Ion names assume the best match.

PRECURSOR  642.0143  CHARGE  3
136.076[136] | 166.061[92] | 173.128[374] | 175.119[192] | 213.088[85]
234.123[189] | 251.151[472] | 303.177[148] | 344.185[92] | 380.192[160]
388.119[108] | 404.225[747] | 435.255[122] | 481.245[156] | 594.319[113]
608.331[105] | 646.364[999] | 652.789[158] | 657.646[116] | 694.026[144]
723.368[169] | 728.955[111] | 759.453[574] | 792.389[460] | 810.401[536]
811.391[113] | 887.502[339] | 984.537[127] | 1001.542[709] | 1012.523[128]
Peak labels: 175.119: y1 +R | 303.177: y2 +Q | 404.225: y3 +T | 646.364: y4 +K(gg) | 759.453: y5 +L | 887.502: y6 +Q | 1001.542: y7 +N | 251.151: b2 +IH | 380.192: b3 +E | 481.245: b4 +T | 594.319: b5 +I | 723.368: b6 +E | 810.401: b7 +S | 435.255: y6-H2O^2 | 984.537: y7-NH3 | 792.389: b7-H2O
Proposed sequence: IHETIESINQLK(gg)TQR - firm
Monoisotopic mass: 1923.0174 Da | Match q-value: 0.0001 | Protein match: SWI/SNF-related matrix-associated actin-dependent regulator of chromatin subfamily D member 2 (Smarcd2, Q99JR8) | Location: 440-454 | Organism: Mus musculus | Precursor neutral mass: 1923.021 Da | Order taken from the database: I1-H2

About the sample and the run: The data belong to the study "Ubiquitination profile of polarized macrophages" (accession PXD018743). Sample organism: Mus musculus. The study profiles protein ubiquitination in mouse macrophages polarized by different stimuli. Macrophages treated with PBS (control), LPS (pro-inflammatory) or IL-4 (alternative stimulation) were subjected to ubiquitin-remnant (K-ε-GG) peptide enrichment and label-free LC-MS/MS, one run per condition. Enzyme used for proteolysis: trypsin. How were the spectra acquired? On Q Exactive, using HCD.